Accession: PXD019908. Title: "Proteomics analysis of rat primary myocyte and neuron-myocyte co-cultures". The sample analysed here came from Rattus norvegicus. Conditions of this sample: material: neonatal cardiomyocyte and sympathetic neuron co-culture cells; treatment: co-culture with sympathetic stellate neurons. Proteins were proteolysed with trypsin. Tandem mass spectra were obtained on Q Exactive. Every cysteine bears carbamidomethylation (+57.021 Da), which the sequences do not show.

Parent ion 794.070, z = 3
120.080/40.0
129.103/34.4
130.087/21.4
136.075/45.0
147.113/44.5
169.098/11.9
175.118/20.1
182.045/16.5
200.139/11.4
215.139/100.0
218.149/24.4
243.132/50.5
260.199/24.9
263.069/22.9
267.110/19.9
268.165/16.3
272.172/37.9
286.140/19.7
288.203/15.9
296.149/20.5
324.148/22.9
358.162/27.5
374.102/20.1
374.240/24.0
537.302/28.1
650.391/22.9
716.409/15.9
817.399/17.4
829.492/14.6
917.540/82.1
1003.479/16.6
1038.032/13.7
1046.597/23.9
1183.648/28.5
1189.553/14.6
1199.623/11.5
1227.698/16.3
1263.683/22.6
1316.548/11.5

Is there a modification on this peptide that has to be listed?
Yes, the peptide has oxidation on M4 and oxidation on M6.

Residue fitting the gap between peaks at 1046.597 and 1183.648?
Observed 137.051, residue mass 137.059, matched to histidine (H).

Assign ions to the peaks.
215.14 a2, 917.54 y8, 243.13 b2, 136.08 imm(Y), 147.11 y1, 120.08 imm(F), 129.10 y1-18, 1183.65 y10, 537.30 y4, 358.16 b3, 260.20 y2, 374.24 y3, 1046.60 y9, 263.07 internal DM[Oxidation], 650.39 y5, 130.09 y1-17, 267.11 internal HE, 268.17 internal PAV, 169.10 internal PA

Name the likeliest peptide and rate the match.
- IEDM[Oxidation]AM[Oxidation]LTFLHEPAVLYNLK, probability 99%